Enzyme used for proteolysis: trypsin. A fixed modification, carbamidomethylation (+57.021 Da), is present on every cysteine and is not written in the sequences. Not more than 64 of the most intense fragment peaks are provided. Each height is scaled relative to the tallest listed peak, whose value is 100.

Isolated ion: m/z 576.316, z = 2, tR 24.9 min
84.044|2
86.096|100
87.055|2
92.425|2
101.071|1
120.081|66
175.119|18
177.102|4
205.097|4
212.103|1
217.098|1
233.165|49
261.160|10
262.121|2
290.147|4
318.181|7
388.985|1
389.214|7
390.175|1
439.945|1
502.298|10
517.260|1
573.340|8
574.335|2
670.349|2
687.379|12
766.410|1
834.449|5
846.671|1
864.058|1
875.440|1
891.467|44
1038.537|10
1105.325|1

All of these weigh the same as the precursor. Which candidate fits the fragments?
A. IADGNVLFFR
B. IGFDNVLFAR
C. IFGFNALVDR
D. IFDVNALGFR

Option C, IFGFNALVDR. Count the b and y ions that match: 2 for A, 4 for B, 11 for C and 4 for D.

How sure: 0.99
Matched peaks: L/I immonium = 86.096, F immonium = 120.081, a2 = 233.165, y8 = 891.467, y1 = 175.119, y6 = 687.379, y9 = 1038.537, b2 = 261.160, y4 = 502.298, y5 = 573.340, b3 = 318.181, y3 = 389.214, y7 = 834.449, int. FG-CO = 177.102, y2 = 290.147, int. FG = 205.097, N immonium = 87.055, int. FN = 262.121, y6-NH3 = 670.349, int. GFNA = 390.175